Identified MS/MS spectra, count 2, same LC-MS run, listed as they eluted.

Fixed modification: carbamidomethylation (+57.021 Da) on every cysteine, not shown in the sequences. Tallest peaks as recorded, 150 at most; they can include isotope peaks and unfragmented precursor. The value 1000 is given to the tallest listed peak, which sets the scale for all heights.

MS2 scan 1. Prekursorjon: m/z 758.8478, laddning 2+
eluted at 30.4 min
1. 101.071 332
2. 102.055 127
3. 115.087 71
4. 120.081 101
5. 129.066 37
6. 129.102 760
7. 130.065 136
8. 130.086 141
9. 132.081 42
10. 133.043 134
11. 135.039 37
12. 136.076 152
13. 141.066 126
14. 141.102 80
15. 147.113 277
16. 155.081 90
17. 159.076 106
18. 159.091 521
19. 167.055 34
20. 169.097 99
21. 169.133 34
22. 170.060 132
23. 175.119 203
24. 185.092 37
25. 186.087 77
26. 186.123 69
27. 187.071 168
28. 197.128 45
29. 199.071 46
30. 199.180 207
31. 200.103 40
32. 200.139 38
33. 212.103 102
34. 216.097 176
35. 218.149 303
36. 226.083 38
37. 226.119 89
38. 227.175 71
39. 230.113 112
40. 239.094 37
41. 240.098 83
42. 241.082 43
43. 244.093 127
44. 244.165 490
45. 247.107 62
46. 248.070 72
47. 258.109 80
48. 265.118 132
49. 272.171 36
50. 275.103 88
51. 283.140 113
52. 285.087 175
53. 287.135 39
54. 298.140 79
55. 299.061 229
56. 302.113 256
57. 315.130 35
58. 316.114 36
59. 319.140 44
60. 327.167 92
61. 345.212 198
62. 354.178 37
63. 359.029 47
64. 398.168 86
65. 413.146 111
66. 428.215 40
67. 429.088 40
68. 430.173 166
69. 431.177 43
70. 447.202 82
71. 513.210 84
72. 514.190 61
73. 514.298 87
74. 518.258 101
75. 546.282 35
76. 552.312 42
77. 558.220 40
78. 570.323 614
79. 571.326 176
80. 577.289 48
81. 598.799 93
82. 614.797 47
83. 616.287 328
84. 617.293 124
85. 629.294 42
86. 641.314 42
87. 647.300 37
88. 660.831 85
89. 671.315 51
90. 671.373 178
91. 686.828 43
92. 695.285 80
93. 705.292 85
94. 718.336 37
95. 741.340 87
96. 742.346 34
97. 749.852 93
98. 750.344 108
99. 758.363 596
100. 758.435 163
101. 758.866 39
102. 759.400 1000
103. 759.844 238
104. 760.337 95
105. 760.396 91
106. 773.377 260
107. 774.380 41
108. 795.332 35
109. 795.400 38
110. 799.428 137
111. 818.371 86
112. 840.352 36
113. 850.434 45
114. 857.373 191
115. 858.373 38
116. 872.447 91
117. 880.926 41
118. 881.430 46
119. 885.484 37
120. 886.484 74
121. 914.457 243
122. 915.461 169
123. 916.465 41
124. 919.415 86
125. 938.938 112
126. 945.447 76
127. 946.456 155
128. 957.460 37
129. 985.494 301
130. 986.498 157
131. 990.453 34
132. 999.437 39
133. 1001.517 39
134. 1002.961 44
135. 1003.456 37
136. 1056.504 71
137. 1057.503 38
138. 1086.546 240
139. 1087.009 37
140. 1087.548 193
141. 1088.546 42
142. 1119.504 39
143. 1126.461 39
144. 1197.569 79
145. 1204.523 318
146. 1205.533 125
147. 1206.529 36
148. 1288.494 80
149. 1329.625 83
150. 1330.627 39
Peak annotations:
y_1: 147.113
y_2: 244.165
y_3: 345.212
y_6: 570.323
y_7: 671.373
y_8: 799.428
y_9: 914.457
y_10: 985.494
y_11: 1086.546
y_13: 1329.625
b_2: 302.113
b_3: 430.173
y_1-H2O: 129.102
y_1-NH3: 130.086
y_6-H2O: 552.312
y_12-NH3: 1197.569
y_12-H2O^2: 598.799
b_3-NH3: 413.146
b_4-H2O: 513.210
b_4-NH3: 514.190
internal GAT-H2O: 212.103
internal PGA: 226.119
internal GAT: 230.113
internal ADQ: 315.130
internal QTP: 327.167
imm(Q): 101.071
imm(W): 159.091
b_3+i: 431.177
y_6+i: 571.326
y_9+i: 915.461
y_9+2i: 916.465
y_10+i: 986.498
y_11+i: 1087.548
y_11+2i: 1088.546
y_13+i: 1330.627
Assignment: WDQTADQTPGATPK picked at isotope +1
Certainty: probable
Theoretical neutral mass: 1514.7001 Da; Bond coverage: 11 of 13; Residues whose order the peaks leave open: P9-A11

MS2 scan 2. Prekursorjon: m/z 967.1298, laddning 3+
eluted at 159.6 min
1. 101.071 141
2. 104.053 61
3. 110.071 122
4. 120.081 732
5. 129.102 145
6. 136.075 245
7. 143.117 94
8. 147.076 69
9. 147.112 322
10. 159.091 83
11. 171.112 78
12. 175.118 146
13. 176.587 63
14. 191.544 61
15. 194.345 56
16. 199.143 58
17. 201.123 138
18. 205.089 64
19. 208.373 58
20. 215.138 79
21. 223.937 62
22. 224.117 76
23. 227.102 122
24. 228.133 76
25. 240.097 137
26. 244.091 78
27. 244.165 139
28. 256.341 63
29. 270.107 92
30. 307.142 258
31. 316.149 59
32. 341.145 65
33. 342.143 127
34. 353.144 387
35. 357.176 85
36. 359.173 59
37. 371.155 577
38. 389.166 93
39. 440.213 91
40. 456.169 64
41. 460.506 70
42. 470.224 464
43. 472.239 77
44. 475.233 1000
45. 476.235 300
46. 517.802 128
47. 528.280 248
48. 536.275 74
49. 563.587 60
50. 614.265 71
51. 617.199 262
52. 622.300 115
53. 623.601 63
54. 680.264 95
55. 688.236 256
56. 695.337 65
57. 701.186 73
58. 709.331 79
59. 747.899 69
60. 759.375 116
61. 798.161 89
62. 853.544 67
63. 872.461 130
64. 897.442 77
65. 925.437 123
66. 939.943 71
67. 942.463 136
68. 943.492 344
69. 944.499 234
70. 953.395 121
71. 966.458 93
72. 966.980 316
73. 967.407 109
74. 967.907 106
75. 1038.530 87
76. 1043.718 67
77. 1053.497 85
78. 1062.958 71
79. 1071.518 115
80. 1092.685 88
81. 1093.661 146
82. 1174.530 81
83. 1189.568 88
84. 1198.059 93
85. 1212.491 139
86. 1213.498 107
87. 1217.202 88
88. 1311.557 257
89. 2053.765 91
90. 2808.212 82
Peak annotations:
y_1: 147.112
y_2: 307.142
y_4: 475.233
y_5: 622.300
y_6: 709.331
y_8: 953.395
y_10: 1212.491
y_11: 1311.557
b_8: 942.463
y_1-H2O: 129.102
b_2-NH3: 240.097
b_6-NH3: 695.337
b_8-NH3: 925.437
b_9-NH3: 1038.530
a_1: 101.071
internal QDL: 357.176
internal NIM: 359.173
imm(M): 104.053
imm(F): 120.081
y_4+i: 476.235
y_10+i: 1213.498
Assignment: QQDLNIMVLASSSTVVMQDESFPACK picked at isotope +1
Certainty: probable
Theoretical neutral mass: 2897.3609 Da; Bond coverage: 9 of 25; Residues whose order the peaks leave open: Q1-V8, L9-V15, M17-Q18, D19-E20, P23-A24

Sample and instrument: The sample was sourced from Homo sapiens. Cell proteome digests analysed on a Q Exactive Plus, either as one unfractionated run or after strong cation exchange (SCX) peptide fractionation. The sample: method: strong cation exchange fractionation; extract: strong cation exchange peptide fraction; fraction: SCX fraction 3. The digesting enzyme was trypsin. Fragmentation method: HCD.